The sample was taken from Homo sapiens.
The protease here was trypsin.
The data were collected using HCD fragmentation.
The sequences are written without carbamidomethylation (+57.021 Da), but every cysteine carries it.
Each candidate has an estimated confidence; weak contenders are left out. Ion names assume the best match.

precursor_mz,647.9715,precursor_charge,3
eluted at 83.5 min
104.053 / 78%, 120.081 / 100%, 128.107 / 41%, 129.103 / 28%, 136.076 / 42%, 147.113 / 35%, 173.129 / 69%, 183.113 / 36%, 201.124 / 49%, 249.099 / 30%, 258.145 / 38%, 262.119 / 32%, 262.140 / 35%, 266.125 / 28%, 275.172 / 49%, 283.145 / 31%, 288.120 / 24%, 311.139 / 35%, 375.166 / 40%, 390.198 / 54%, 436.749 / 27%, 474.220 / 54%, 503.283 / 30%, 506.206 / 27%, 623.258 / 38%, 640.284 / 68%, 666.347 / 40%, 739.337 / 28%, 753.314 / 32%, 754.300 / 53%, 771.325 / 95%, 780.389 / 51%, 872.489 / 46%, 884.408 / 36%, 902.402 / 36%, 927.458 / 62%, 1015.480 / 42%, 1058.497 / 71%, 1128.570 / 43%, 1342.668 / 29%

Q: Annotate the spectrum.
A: [(104.053, "imm. M"), (120.081, "imm. F"), (129.103, "y1-H2O"), (136.076, "imm. Y"), (147.113, "y1"), (249.099, "b2-NH3"), (258.145, "y2-NH3"), (262.119, "internal FN"), (266.125, "b2"), (275.172, "y2"), (375.166, "internal PYN"), (390.198, "y3"), (503.283, "y4"), (506.206, "internal PYNM"), (623.258, "b5-NH3"), (640.284, "b5"), (666.347, "y5"), (753.314, "b6-H2O"), (754.300, "b6-NH3"), (771.325, "b6"), (780.389, "y6"), (884.408, "b7"), (927.458, "y7"), (1058.497, "y8")]

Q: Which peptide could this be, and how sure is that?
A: QHPYNMIMFNYLDQK
Reliability: 99%